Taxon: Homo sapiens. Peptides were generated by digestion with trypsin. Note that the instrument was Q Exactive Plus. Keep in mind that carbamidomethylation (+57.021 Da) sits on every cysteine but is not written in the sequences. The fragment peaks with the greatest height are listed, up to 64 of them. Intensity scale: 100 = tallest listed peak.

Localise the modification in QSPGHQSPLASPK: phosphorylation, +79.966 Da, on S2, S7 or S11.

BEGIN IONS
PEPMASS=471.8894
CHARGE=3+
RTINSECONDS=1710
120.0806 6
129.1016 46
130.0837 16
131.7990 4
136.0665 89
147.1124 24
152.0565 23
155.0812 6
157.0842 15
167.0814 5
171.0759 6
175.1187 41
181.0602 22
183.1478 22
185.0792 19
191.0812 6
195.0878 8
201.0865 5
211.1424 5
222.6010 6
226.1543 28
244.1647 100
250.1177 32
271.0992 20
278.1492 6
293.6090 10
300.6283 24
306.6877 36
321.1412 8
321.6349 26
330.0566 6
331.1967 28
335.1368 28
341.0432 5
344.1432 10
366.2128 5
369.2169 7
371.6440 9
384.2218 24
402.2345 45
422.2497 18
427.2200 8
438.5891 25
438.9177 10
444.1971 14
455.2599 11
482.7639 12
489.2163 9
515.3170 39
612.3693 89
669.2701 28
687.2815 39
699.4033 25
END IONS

The modification sits at S2, so the peptide is QS[Phospho]PGHQSPLASPK. Judged by y9 2+ at 482.7639 and y7 at 699.4033, the fit is to S2 and not to S7. The ion evidence from y4 at 402.2345, y5 at 515.3170 and y6 at 612.3693 matches a modified S2 and not a modification on S11.

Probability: 99%
Peak labels: 147.1124 y1, 244.1647 y2, 331.1967 y3, 402.2345 y4, 515.3170 y5, 612.3693 y6, 306.6877 y6 2+, 699.4033 y7, 482.7639 y9 2+, 129.1016 y1-H2O, 130.0837 y1-NH3, 226.1543 y2-H2O, 384.2218 y4-H2O, 489.2163 b5-H3PO4